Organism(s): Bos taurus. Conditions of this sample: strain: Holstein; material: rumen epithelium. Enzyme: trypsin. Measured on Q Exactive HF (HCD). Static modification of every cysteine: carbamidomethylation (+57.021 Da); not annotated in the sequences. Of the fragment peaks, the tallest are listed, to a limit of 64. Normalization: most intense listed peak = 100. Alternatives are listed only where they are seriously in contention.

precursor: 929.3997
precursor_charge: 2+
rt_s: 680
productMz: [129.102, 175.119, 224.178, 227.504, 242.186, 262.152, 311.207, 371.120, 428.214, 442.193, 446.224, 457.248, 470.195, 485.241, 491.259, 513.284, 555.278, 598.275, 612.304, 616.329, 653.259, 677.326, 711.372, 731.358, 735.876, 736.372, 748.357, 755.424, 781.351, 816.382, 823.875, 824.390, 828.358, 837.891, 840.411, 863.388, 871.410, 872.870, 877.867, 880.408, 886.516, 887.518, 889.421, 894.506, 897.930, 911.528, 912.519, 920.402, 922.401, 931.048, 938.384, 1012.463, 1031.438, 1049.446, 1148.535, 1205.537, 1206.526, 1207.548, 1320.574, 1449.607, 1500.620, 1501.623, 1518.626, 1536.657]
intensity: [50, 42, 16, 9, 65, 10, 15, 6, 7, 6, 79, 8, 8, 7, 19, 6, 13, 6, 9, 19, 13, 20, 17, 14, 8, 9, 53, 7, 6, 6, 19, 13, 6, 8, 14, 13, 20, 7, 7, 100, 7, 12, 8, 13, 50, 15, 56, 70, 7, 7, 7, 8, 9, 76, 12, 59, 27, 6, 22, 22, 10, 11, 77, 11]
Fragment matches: 175.119 is y1 | 262.152 is y2 | 491.259 is y4 | 677.326 is y6 | 748.357 is y7 | 863.388 is y8 | 920.402 is y9 | 1049.446 is y10 | 1148.535 is y11 | 1205.537 is y12 | 1320.574 is y13 | 1449.607 is y14 | 872.870 is y16^2 | 242.186 is b2 | 653.259 is b5 | 938.384 is b8 | 1031.438 is y10-H2O | 1518.626 is y15-H3PO4 | 823.875 is y16-H3PO4^2 | 224.178 is b2-H2O | 311.207 is b3-H3PO4 | 555.278 is b5-H3PO4 | 612.304 is b6-H3PO4 | 711.372 is b7-H3PO4 | 840.411 is b8-H3PO4 | 1012.463 is b10-H3PO4 | 880.408 is parent-H3PO4^2
Rank 1: LKS(ph)EDGVEGDAGETQSR, secure
Chemical formula: C70H117N22O35P; Theoretical neutral mass: 1856.7789 Da; Share of listed intensity explained: 59%; Backbone bonds with an ion: 14 of 16; Protein's organism: Bos taurus; Precursor neutral mass: 1856.785 Da